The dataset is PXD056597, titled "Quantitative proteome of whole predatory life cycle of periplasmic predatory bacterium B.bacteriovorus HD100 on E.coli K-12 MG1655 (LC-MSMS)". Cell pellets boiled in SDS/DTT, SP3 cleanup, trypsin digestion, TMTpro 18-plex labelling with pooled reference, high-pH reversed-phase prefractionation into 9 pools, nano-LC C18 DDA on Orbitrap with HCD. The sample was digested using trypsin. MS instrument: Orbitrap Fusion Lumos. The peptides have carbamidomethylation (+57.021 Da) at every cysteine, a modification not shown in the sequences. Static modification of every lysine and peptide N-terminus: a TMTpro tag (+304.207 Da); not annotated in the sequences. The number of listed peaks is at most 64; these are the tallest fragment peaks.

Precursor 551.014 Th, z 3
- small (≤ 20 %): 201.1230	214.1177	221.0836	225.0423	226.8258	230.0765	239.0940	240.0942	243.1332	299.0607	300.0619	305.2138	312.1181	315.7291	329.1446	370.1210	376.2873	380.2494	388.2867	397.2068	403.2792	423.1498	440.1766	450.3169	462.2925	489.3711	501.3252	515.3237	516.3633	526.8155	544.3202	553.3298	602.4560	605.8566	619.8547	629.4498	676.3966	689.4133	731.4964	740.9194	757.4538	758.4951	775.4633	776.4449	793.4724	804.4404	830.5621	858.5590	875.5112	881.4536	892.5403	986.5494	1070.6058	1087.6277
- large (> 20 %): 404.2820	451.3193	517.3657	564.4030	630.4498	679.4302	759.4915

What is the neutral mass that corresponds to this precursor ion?
Neutral mass = 3 × (m/z − 1.00728) = 1650.020 Da.

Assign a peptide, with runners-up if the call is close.
VILEVNDLK
Probability: 0.99
Other contenders: -

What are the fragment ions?
| m/z | ion |
|---|---|
| 451.3193 | y1 |
| 759.4915 | b4 |
| 517.3657 | b2 |
| 630.4498 | b3 |
| 404.2820 | b1 |
| 564.4030 | y2 |
| 679.4302 | y3 |
| 793.4724 | y4 |
| 858.5590 | b5 |
| 376.2873 | a1 |
| 230.0765 | ND internal |
| 305.2138 | tag ion |
| 731.4964 | a4 |
| 329.1446 | VND internal |
| 776.4449 | y4-17 |
| 1087.6277 | b7 |
| 602.4560 | a3 |
| 243.1332 | LE internal |
| 489.3711 | a2 |
| 214.1177 | VN internal |
| 875.5112 | y5-17 |
| 892.5403 | y5 |
| 830.5621 | a5 |
| 775.4633 | y4-18 |
| 1070.6058 | b7-17 |